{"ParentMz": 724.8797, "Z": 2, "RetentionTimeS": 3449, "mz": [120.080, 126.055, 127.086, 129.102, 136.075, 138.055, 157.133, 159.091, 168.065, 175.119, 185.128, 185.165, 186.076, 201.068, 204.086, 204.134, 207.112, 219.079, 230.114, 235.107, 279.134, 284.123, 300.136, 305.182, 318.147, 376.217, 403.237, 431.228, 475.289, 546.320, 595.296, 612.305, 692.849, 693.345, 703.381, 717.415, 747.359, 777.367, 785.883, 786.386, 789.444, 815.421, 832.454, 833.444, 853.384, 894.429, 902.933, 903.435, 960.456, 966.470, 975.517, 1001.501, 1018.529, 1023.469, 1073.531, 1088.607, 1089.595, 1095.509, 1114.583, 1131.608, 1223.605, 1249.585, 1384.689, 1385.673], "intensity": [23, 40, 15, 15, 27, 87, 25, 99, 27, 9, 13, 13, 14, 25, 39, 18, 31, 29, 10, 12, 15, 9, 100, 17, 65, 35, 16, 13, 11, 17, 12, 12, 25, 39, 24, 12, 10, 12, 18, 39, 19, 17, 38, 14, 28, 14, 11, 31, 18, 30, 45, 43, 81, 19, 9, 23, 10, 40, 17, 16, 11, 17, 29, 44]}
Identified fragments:
y2+ 204.134
y3+ 305.182
y4+ 376.217
y5+ 475.289
y6+ 546.320
y7+ 717.415
y8+ 832.454
y9+ 1018.529
y10+ 1131.608
b2+ 219.079
b3+ 318.147
b4+ 431.228
b7+ 903.435
b9+ 1073.531
y1-H2O+ 129.102
y8-NH3+ 815.421
y9-NH3+ 1001.501
y10-NH3+ 1114.583
b2-H2O+ 201.068
b3-H2O+ 300.136
a4+ 403.237
internal ATG 230.114
immonium W 159.091
Plausible peptides: {"MSVIWDK(carb)AVATGK": "90%"}
PTMs: carbamylation on K7 | Formula: C64H105N17O19S | Precursor mass error: -3.1 ppm | Matched intensity: 43% | Bond coverage: 10 of 12 | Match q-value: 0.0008 | Source protein: Dihydropyrimidinase-related protein 3 (DPYSL3, Q14195) | Location: 362-374 | Species: Homo sapiens | Measured neutral mass: 1447.745 Da | Residues the ladder does not order: M1-S2, G12-K13

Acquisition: The sample originates from Homo sapiens. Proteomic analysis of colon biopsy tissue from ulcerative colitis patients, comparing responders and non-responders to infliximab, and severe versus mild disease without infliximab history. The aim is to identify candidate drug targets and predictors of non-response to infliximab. Recorded for this sample: material: colon biopsy tissue; clinical group: severe ulcerative colitis; treatment: none (no infliximab history). Cleavage enzyme: trypsin. Instrument and fragmentation method: Orbitrap Exploris 480, HCD.